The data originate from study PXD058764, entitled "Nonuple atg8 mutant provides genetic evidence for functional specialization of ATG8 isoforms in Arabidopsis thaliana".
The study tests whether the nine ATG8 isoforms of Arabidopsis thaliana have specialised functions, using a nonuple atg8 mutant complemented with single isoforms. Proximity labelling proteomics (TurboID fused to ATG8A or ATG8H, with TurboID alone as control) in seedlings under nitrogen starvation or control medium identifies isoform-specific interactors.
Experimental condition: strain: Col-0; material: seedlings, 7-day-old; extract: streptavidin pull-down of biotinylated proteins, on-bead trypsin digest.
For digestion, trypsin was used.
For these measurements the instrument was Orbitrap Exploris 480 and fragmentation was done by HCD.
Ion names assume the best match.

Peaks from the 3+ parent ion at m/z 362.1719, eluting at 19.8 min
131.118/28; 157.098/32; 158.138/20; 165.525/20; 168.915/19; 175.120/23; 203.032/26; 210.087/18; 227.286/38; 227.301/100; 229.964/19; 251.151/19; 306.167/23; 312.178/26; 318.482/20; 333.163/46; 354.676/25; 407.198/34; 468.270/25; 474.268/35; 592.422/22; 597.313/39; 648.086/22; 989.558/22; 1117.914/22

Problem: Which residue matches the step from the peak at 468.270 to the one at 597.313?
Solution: A gap of 129.043 fits glutamate (E), residue mass 129.043.

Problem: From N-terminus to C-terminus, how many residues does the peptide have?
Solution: It has 10 residues.

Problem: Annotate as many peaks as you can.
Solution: 175.12 -> y(1), 312.18 -> y(2), 468.27 -> y(4), 597.31 -> y(5), 407.20 -> y(7)²⁺, 333.16 -> y(9)³⁺, 354.68 -> y(6)-H2O²⁺, 157.10 -> a(2)

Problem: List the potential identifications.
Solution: SPSSEEGVHR - 0.99